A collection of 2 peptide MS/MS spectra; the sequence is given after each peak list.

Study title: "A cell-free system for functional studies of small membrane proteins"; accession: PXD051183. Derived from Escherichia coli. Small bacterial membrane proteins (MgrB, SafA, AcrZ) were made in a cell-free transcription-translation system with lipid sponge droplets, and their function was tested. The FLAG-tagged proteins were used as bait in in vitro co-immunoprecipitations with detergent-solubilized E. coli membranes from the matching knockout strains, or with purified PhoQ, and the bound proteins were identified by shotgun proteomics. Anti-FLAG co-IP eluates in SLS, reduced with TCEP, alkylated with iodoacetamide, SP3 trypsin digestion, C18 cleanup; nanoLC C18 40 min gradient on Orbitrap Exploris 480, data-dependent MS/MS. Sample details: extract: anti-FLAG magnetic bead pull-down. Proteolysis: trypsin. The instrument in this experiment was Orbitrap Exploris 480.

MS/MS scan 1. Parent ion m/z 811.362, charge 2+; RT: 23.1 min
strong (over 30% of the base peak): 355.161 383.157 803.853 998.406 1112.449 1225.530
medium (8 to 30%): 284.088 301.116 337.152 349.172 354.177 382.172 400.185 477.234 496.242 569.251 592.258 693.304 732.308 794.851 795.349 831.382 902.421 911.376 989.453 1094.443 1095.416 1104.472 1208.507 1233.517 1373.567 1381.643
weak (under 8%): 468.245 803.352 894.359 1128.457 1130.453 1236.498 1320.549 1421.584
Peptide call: SLTSEDSAVYYC[+57.0215]AR - fairly confident
Share of listed intensity explained: 12%
Peak labels: 569.251: y4; 732.308: y5; 831.382: y6; 902.421: y7; 989.453: y8; 1104.472: y9; 1233.517: y10; 1320.549: y11; 1421.584: y12

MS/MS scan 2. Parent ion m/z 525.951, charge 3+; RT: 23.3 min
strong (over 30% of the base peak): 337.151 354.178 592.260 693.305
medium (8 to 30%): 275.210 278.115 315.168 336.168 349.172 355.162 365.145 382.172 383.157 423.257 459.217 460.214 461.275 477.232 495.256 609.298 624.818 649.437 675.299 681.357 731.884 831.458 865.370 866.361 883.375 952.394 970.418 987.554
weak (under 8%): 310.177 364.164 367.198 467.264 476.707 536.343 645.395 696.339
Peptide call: ITLNM[+15.9949]GVGEAIADKK - fairly confident
Share of listed intensity explained: 13%
Peak labels: 275.210: y2; 461.275: y4; 624.818: y12^2; 645.395: y6; 681.357: y13^2; 731.884: y14^2; 831.458: y8; 987.554: y10